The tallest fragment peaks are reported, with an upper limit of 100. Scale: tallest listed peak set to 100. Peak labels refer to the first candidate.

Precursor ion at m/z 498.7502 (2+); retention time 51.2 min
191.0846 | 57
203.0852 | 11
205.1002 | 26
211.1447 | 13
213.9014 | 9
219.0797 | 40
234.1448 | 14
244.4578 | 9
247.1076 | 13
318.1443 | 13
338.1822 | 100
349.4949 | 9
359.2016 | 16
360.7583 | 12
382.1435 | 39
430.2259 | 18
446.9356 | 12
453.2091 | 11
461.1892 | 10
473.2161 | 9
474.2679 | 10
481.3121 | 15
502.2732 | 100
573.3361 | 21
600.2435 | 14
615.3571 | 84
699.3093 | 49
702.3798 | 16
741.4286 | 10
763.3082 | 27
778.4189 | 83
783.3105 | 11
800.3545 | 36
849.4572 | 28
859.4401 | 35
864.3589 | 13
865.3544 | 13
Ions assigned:
502.2732,y5
615.3571,y6
778.4189,y7
849.4572,y8
219.0797,b2
382.1435,b3
318.1443,b3-CH4SO
191.0846,a2
Possible identities:
1) M(ox)AYLGQAAR, probability 0.99
Modifications: oxidation on M1 | Monoisotopic mass: 995.4859 Da | Precursor mass error: -0.0 ppm | Bonds covered: 4 of 8 | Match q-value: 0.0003 | Protein match: Chaperonin GroEL (groEL, Q8KF02) | Protein positions: 314-322 | Observed mass: 995.486 Da | Residues the ladder does not order: G5-R9

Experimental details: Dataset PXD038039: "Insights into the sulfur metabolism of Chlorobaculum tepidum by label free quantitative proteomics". The analysed material came from Chlorobaculum tepidum TLS. Label-free proteomics of the green sulfur bacterium Chlorobaculum tepidum at different metabolic states: sulfur production (10 h), start (20 h) and end (40 h) of sulfur consumption after incubation. Whole cell lysates and purified extracellular sulfur globules were analysed. Experimental condition: material: whole cell lysate; time: 40 hours post incubation. Digested with trypsin. Fragmentation method: HCD.